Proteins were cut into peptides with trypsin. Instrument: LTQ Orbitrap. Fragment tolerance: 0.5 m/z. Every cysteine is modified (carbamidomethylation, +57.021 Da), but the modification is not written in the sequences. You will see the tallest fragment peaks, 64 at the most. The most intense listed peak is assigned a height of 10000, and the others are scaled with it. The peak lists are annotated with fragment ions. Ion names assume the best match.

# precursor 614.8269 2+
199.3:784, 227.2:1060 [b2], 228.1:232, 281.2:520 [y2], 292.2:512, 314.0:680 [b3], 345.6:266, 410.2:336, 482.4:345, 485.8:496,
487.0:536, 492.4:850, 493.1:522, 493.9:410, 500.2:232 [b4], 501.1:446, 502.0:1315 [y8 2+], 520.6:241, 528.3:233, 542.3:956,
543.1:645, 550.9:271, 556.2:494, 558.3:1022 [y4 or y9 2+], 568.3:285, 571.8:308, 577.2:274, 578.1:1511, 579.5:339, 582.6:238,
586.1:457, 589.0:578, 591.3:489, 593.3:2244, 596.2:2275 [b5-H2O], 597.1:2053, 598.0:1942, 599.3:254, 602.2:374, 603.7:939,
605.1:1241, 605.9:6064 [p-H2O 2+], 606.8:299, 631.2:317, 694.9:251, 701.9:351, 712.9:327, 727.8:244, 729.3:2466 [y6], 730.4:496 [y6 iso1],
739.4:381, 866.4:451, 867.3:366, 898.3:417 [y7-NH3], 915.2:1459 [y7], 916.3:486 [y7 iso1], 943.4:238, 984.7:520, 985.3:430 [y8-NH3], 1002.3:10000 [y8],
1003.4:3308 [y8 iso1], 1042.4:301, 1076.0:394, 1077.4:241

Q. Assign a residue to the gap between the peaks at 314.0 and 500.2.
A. Taking the difference yields 186.2, in agreement with tryptophan (W), residue mass 186.1.

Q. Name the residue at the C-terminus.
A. K, that is, lysine.

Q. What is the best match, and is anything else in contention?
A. LISWNGNYQK(+6.02)
Estimated probability: 99%
Other contenders: none

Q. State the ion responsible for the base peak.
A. The ion observed at m/z 1002.3 is y8. It represents the last 8 residues (SWNGNYQK), charge 1+.

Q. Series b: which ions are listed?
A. b2, b3 and b4.